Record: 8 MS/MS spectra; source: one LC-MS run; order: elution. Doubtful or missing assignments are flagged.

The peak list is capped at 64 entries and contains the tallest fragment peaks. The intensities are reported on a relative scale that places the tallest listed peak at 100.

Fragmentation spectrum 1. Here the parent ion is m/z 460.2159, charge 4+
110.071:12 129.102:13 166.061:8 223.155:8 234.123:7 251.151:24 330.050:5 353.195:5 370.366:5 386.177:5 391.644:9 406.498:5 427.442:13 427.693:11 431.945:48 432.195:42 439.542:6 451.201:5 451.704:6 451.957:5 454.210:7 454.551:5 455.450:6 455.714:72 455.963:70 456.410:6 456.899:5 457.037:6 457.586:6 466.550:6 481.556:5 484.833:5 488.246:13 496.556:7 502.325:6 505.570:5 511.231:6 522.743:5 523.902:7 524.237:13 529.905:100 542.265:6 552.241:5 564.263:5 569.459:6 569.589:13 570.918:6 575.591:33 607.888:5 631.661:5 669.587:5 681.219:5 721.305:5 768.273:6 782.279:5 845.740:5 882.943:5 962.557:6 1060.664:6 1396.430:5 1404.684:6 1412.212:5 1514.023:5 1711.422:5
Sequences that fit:
- IHTGERPHKC(cam)EEC(cam)GK (confidence 60%)
- anything else (confidence 40%)
Peaks accounted for:
110.071 12 imm(H)
129.102 13 y1-18
166.061 8 ?
223.155 8 a2
234.123 7 ?
251.151 24 b2
330.050 5 ?
353.195 5 ?
370.366 5 ?
386.177 5 ?
391.644 9 y6(2+)
406.498 5 ?
427.442 13 ?
427.693 11 ?
431.945 48 y14(4+)
432.195 42 y14(4+) iso1
439.542 6 ?
451.201 5 ?
451.704 6 ?
451.957 5 ?
454.210 7 ?
454.551 5 ?
455.450 6 ?
455.714 72 precursor-18(4+)
455.963 70 precursor-17(4+)
456.410 6 ?
456.899 5 ?
457.037 6 ?
457.586 6 ?
466.550 6 ?
481.556 5 ?
484.833 5 ?
488.246 13 ?
496.556 7 ?
502.325 6 ?
505.570 5 ?
511.231 6 ?
522.743 5 ?
523.902 7 ?
524.237 13 ?
529.905 100 y13(3+)
542.265 6 ?
552.241 5 ?
564.263 5 ?
569.459 6 ?
569.589 13 ?
570.918 6 ?
575.591 33 y14(3+)
607.888 5 ?
631.661 5 ?
669.587 5 ?
681.219 5 ?
721.305 5 ?
768.273 6 ?
782.279 5 y6
845.740 5 ?
882.943 5 ?
962.557 6 ?
1060.664 6 ?
1396.430 5 ?
1404.684 6 ?
1412.212 5 ?
1514.023 5 ?
1711.422 5 ?

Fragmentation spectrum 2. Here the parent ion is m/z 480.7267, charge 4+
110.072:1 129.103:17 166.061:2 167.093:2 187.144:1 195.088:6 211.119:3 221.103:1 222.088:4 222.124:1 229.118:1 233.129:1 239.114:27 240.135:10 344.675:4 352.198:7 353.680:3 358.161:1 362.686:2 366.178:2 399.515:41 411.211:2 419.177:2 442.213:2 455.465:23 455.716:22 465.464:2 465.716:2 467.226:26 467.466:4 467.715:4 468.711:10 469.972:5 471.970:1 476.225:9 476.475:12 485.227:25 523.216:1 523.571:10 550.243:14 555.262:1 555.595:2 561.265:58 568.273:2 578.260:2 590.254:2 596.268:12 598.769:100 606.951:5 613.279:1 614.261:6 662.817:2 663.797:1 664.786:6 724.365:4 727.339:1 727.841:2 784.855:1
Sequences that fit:
- THLDEKPYVC(cam)REC(cam)GR (confidence 99%)
PTMs: carbamidomethylation on C10 and carbamidomethylation on C13
Calculated monoisotopic mass: 1918.8778 Da
Peaks accounted for:
110.072 1 imm(H)
129.103 17 ?
166.061 2 ?
167.093 2 ?
187.144 1 ?
195.088 6 ?
211.119 3 a2
221.103 1 b2-18
222.088 4 ?
222.124 1 ?
229.118 1 LD internal
233.129 1 ?
239.114 27 b2
240.135 10 ?
344.675 4 ?
352.198 7 b3
353.680 3 b6-18(2+)
358.161 1 LDE internal
362.686 2 b6(2+)
366.178 2 HLD internal
399.515 41 y9(3+)
411.211 2 b7(2+)
419.177 2 y6(2+)
442.213 2 y10(3+)
455.465 23 y14(4+)
455.716 22 y14(4+) iso1
465.464 2 ?
465.716 2 ?
467.226 26 b4
467.466 4 ?
467.715 4 ?
468.711 10 y7(2+)
469.972 5 ?
471.970 1 ?
476.225 9 precursor-18(4+)
476.475 12 precursor-17(4+)
485.227 25 y11(3+)
523.216 1 ?
523.571 10 y12(3+)
550.243 14 y8(2+)
555.262 1 ?
555.595 2 ?
561.265 58 y13(3+)
568.273 2 a5
578.260 2 b5-18
590.254 2 y9-17(2+)
596.268 12 b5
598.769 100 y9(2+)
606.951 5 y14(3+)
613.279 1 ?
614.261 6 ?
662.817 2 y10(2+)
663.797 1 ?
664.786 6 ?
724.365 4 b6
727.339 1 y11(2+)
727.841 2 y11(2+) iso1
784.855 1 y12(2+)

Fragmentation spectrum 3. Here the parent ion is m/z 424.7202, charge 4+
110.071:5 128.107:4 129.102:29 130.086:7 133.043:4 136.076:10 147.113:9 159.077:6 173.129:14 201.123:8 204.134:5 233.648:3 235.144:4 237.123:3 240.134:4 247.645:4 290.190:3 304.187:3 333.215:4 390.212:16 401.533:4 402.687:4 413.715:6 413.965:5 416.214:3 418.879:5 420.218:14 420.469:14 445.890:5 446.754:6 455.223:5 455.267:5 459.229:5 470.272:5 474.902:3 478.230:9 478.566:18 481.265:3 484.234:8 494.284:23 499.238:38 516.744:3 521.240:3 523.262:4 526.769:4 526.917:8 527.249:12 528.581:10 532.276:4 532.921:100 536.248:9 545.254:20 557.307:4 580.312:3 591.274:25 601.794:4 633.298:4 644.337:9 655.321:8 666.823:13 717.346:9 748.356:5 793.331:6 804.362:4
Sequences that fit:
- TVRHIGDLC(cam)SSHSVK (confidence 99%)
PTMs: carbamidomethylation on C9
Calculated monoisotopic mass: 1694.8522 Da
Peaks accounted for:
110.071 5 imm(H)
128.107 4 ?
129.102 29 y1-18
130.086 7 y1-17
133.043 4 imm(C(cam))
136.076 10 ?
147.113 9 y1
159.077 6 ?
173.129 14 a2
201.123 8 b2
204.134 5 ?
233.648 3 ?
235.144 4 ?
237.123 3 ?
240.134 4 ?
247.645 4 b4(2+)
290.190 3 ?
304.187 3 b5(2+)
333.215 4 y3
390.212 16 b7(2+)
401.533 4 y11(3+)
402.687 4 y7(2+)
413.715 6 ?
413.965 5 ?
416.214 3 ?
418.879 5 ?
420.218 14 precursor-18(4+)
420.469 14 precursor-17(4+)
445.890 5 ?
446.754 6 b8(2+)
455.223 5 b12(3+)
455.267 5 ?
459.229 5 y8(2+)
470.272 5 y4
474.902 3 ?
478.230 9 ?
478.566 18 ?
481.265 3 ?
484.234 8 b13(3+)
494.284 23 b4
499.238 38 ?
516.744 3 y9(2+)
521.240 3 ?
523.262 4 ?
526.769 4 b9(2+)
526.917 8 ?
527.249 12 ?
528.581 10 ?
532.276 4 y14(3+)
532.921 100 ?
536.248 9 y10-18(2+)
545.254 20 y10(2+)
557.307 4 y5
580.312 3 ?
591.274 25 ?
601.794 4 y11(2+)
633.298 4 ?
644.337 9 y6
655.321 8 ?
666.823 13 ?
717.346 9 ?
748.356 5 ?
793.331 6 ?
804.362 4 y7

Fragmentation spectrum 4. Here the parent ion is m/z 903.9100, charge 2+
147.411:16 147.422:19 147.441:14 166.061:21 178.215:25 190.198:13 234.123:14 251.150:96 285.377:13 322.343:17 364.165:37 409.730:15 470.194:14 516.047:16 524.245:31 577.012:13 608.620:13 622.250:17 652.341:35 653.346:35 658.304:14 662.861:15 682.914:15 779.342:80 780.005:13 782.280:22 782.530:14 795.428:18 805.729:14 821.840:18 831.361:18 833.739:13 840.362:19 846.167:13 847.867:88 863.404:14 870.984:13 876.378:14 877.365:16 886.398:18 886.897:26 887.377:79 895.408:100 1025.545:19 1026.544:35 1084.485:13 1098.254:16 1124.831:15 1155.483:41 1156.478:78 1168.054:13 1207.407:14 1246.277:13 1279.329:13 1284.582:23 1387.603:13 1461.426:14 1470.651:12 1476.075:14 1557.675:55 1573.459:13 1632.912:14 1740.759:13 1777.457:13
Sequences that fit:
- IHSGEKPYIC(cam)EEC(cam)GK (confidence 90%)
PTMs: carbamidomethylation on C10 and carbamidomethylation on C13
Calculated monoisotopic mass: 1805.8077 Da
Peaks accounted for:
147.411 16 ?
147.422 19 ?
147.441 14 ?
166.061 21 ?
178.215 25 ?
190.198 13 ?
234.123 14 ?
251.150 96 b2
285.377 13 ?
322.343 17 ?
364.165 37 y3
409.730 15 ?
470.194 14 ?
516.047 16 ?
524.245 31 b5
577.012 13 ?
608.620 13 ?
622.250 17 y5
652.341 35 b6
653.346 35 ?
658.304 14 ?
662.861 15 ?
682.914 15 ?
779.342 80 ?
780.005 13 ?
782.280 22 y6
782.530 14 ?
795.428 18 ?
805.729 14 ?
821.840 18 ?
831.361 18 ?
833.739 13 ?
840.362 19 ?
846.167 13 ?
847.867 88 ?
863.404 14 ?
870.984 13 ?
876.378 14 ?
877.365 16 ?
886.398 18 ?
886.897 26 ?
887.377 79 ?
895.408 100 ?
1025.545 19 b9
1026.544 35 ?
1084.485 13 ?
1098.254 16 ?
1124.831 15 ?
1155.483 41 y9
1156.478 78 ?
1168.054 13 ?
1207.407 14 ?
1246.277 13 ?
1279.329 13 ?
1284.582 23 ?
1387.603 13 ?
1461.426 14 ?
1470.651 12 ?
1476.075 14 ?
1557.675 55 ?
1573.459 13 ?
1632.912 14 ?
1740.759 13 ?
1777.457 13 ?

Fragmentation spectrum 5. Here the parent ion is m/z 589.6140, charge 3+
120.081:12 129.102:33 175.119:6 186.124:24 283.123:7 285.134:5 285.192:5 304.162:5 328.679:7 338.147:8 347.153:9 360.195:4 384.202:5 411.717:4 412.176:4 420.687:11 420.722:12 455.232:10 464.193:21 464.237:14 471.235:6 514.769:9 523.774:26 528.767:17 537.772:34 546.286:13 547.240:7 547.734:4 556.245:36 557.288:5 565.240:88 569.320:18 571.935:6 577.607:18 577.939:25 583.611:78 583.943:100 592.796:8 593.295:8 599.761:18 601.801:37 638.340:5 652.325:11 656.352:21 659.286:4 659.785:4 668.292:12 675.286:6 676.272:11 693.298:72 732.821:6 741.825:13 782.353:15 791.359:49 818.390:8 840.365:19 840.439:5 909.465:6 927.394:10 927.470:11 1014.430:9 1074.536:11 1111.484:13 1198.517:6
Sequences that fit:
- GKVFHSPSSFQTC(cam)ER (confidence 99%)
PTMs: carbamidomethylation on C13
Calculated monoisotopic mass: 1765.8206 Da
Peaks accounted for:
120.081 12 imm(F)
129.102 33 ?
175.119 6 y1
186.124 24 b2
283.123 7 y4(2+)
285.134 5 FH internal
285.192 5 b3
304.162 5 y2
328.679 7 b6(2+)
338.147 8 y5-18(2+)
347.153 9 y5(2+)
360.195 4 ?
384.202 5 VFH internal
411.717 4 b8-18(2+)
412.176 4 y6-17(2+)
420.687 11 y6(2+)
420.722 12 b8(2+)
455.232 10 b9-18(2+)
464.193 21 y3
464.237 14 b9(2+)
471.235 6 VFHS internal
514.769 9 ?
523.774 26 ?
528.767 17 b10-18(2+)
537.772 34 b10(2+)
546.286 13 ?
547.240 7 ?
547.734 4 y9-17(2+)
556.245 36 y9(2+)
557.288 5 ?
565.240 88 y4
569.320 18 b5
571.935 6 ?
577.607 18 ?
577.939 25 ?
583.611 78 precursor-18(3+)
583.943 100 precursor-17(3+)
592.796 8 b11-18(2+)
593.295 8 b11-18(2+) iso1
599.761 18 y10(2+)
601.801 37 b11(2+)
638.340 5 b6-18
652.325 11 b12(2+)
656.352 21 b6
659.286 4 y11-18(2+)
659.785 4 y11-18(2+) iso1
668.292 12 y11(2+)
675.286 6 y5-18
676.272 11 y5-17
693.298 72 y5
732.821 6 y12-18(2+)
741.825 13 y12(2+)
782.353 15 y13-18(2+)
791.359 49 y13(2+)
818.390 8 ?
840.365 19 y6
840.439 5 b8
909.465 6 b9-18
927.394 10 y7
927.470 11 b9
1014.430 9 y8
1074.536 11 b10
1111.484 13 y9
1198.517 6 y10

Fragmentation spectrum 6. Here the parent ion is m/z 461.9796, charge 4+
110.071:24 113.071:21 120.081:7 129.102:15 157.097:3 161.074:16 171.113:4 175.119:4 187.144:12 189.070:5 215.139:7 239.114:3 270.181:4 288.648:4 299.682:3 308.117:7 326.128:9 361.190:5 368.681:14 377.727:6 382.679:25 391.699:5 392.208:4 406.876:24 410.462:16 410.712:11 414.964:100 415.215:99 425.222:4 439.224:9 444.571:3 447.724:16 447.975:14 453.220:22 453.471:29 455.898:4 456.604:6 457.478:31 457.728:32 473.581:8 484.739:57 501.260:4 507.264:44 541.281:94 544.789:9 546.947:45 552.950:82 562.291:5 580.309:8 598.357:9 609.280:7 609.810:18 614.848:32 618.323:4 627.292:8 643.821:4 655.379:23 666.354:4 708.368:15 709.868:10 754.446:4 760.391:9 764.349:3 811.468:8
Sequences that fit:
- GMHTSLHLWNRSSYR (confidence 99%)
PTMs: none
Calculated monoisotopic mass: 1843.8900 Da
Peaks accounted for:
110.071 24 imm(H)
113.071 21 ?
120.081 7 ?
129.102 15 ?
157.097 3 ?
161.074 16 a2
171.113 4 ?
175.119 4 y1
187.144 12 ?
189.070 5 b2
215.139 7 ?
239.114 3 HT internal
270.181 4 ?
288.648 4 ?
299.682 3 ?
308.117 7 b3-18
326.128 9 b3
361.190 5 y8(3+)
368.681 14 ?
377.727 6 ?
382.679 25 b7(2+)
391.699 5 y6(2+)
392.208 4 ?
406.876 24 y9(3+)
410.462 16 ?
410.712 11 ?
414.964 100 y13(4+)
415.215 99 y13(4+) iso1
425.222 4 ?
439.224 9 b8(2+)
444.571 3 y10(3+)
447.724 16 y14(4+)
447.975 14 y14(4+) iso1
453.220 22 ?
453.471 29 ?
455.898 4 ?
456.604 6 ?
457.478 31 precursor-18(4+)
457.728 32 precursor-17(4+)
473.581 8 y11(3+)
484.739 57 y7(2+)
501.260 4 ?
507.264 44 y12(3+)
541.281 94 y8(2+)
544.789 9 ?
546.947 45 ?
552.950 82 y13(3+)
562.291 5 ?
580.309 8 ?
598.357 9 ?
609.280 7 b6-18
609.810 18 y9(2+)
614.848 32 ?
618.323 4 ?
627.292 8 b6
643.821 4 ?
655.379 23 ?
666.354 4 y10(2+)
708.368 15 ?
709.868 10 y11(2+)
754.446 4 ?
760.391 9 y12(2+)
764.349 3 b7
811.468 8 ?

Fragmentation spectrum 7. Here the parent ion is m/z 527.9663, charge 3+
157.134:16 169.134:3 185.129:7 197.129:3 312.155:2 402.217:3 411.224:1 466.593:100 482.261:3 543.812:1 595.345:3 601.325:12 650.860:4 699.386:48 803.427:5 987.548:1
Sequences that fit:
- AIPVDVALPQKSSEK (confidence 90%)
PTMs: none
Calculated monoisotopic mass: 1580.8774 Da
Peaks accounted for:
157.134 16 a2
169.134 3 PV-28 internal
185.129 7 b2
197.129 3 PV internal
312.155 2 PVD internal
402.217 3 y7(2+)
411.224 1 PVDV internal
466.593 100 y13(3+)
482.261 3 PVDVA internal
543.812 1 y10(2+)
595.345 3 b6
601.325 12 y11(2+)
650.860 4 y12(2+)
699.386 48 y13(2+)
803.427 5 y7
987.548 1 y9

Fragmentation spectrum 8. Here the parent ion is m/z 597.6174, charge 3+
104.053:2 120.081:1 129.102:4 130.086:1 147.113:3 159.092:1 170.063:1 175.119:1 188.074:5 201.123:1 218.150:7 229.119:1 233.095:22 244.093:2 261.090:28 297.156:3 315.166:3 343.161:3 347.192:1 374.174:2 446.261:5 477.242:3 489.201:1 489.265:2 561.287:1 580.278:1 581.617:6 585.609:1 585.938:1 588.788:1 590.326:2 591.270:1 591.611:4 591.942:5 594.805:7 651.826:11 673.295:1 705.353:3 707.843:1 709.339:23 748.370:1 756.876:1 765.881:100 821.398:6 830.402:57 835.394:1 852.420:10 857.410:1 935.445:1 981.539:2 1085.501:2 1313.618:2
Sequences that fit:
- MELDNPRSTWDVEAK (confidence 99%)
PTMs: none
Calculated monoisotopic mass: 1789.8305 Da
Peaks accounted for:
104.053 2 imm(M)
120.081 1 ?
129.102 4 y1-18
130.086 1 y1-17
147.113 3 y1
159.092 1 imm(W)
170.063 1 ?
175.119 1 ?
188.074 5 ?
201.123 1 y2-17
218.150 7 y2
229.119 1 LD internal
233.095 22 a2
244.093 2 ?
261.090 28 b2
297.156 3 ?
315.166 3 ?
343.161 3 LDN internal
347.192 1 y3
374.174 2 b3
446.261 5 y4
477.242 3 ?
489.201 1 b4
489.265 2 ?
561.287 1 y5
580.278 1 ?
581.617 6 ?
585.609 1 ?
585.938 1 ?
588.788 1 ?
590.326 2 ?
591.270 1 ?
591.611 4 precursor-18(3+)
591.942 5 precursor-17(3+)
594.805 7 y10(2+)
651.826 11 y11(2+)
673.295 1 b11(2+)
705.353 3 ?
707.843 1 ?
709.339 23 y12(2+)
748.370 1 ?
756.876 1 y13-18(2+)
765.881 100 y13(2+)
821.398 6 y14-18(2+)
830.402 57 y14(2+)
835.394 1 ?
852.420 10 ?
857.410 1 ?
935.445 1 y8
981.539 2 ?
1085.501 2 ?
1313.618 2 ?

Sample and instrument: Experimental condition: run type: standard. The fragmentation method was HCD. Origin: chemical peptide synthesis.